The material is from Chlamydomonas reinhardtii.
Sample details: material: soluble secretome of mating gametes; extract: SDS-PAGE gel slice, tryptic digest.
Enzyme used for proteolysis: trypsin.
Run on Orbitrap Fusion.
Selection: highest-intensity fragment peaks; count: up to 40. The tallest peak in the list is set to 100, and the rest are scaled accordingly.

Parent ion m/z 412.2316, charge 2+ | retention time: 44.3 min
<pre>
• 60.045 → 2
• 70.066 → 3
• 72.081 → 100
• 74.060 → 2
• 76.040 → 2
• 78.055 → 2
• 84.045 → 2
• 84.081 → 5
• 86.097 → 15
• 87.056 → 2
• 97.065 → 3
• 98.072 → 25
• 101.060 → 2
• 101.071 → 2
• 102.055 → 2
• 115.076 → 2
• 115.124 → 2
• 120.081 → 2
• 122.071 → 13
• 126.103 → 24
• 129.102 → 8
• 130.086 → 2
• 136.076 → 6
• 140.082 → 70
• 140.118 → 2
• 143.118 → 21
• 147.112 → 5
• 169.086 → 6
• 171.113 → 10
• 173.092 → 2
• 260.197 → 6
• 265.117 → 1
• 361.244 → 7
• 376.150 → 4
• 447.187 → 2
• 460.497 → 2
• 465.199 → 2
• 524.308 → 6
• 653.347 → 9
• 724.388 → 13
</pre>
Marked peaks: immonium V (72.081), immonium T (74.060), immonium E-H2O (84.045), immonium K-NH3 (84.081), immonium L/I (86.097), immonium E (102.055), y1-H2O+ (129.102), y1-NH3+ (130.086), immonium Y (136.076), a2+ (143.118), y1+ (147.112), b2+ (171.113), y2+ (260.197), YT internal (265.117), y3+ (361.244), AEYT internal (465.199), y4+ (524.308), y5+ (653.347), y6+ (724.388)
Suggested sequence: VAEYTLK (0.99)
Chemical formula: C38H62N8O12
Theoretical neutral mass: 822.4487 Da
Precursor error: -0.1 ppm
Bond coverage: 6 of 6
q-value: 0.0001
Source protein: Fructose-bisphosphate aldolase 1, chloroplastic (ALDCHL, Q42690)
Order not fixed by the main ion series: none